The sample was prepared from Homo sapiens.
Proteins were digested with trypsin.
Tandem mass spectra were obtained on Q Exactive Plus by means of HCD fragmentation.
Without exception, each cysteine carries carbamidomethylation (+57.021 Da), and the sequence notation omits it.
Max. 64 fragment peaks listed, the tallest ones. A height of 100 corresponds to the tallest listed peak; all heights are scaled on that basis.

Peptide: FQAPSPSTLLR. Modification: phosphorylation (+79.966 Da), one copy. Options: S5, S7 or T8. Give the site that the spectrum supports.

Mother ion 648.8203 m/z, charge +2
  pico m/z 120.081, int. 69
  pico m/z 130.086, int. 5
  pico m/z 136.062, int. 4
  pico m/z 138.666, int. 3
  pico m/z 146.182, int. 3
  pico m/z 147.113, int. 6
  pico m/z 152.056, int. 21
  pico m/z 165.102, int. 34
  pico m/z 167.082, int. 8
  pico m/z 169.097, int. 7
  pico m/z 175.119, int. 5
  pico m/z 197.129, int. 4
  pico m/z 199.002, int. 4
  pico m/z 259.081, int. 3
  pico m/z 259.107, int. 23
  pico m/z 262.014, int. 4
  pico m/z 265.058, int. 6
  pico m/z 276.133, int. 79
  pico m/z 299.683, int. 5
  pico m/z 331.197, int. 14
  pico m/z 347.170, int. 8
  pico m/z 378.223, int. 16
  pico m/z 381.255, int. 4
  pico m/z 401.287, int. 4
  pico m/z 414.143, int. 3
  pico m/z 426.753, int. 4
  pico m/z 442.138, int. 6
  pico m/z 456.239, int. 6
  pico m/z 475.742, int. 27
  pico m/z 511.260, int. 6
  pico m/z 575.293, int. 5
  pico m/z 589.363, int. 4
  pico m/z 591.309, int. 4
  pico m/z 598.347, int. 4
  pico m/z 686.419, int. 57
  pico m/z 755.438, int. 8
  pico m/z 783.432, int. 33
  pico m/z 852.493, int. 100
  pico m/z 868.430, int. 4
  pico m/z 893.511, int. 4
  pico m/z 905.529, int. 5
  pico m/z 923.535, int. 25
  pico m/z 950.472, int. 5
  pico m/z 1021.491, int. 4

Supporting ion data: y5+ at 589.363 and y6+ at 686.419. Fit: S5, not S7. Take y5+ at 589.363 and y6+ at 686.419: this evidence fits S5 and not T8. Result: site S5, FQAPS(+79.97)PSTLLR.

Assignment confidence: 99%
What each peak is: 120.081 F immonium, 169.097 internal AP, 175.119 y1+, 259.107 b2-NH3+, 265.058 internal PS(+79.97), 276.133 b2+, 347.170 b3+, 378.223 y7-H3PO4++, 401.287 y3+, 426.753 y8-H3PO4++, 475.742 y8++, 511.260 y9++, 575.293 y10++, 589.363 y5+, 686.419 y6+, 755.438 y7-H3PO4+, 852.493 y8-H3PO4+, 923.535 y9-H3PO4+, 950.472 y8+, 1021.491 y9+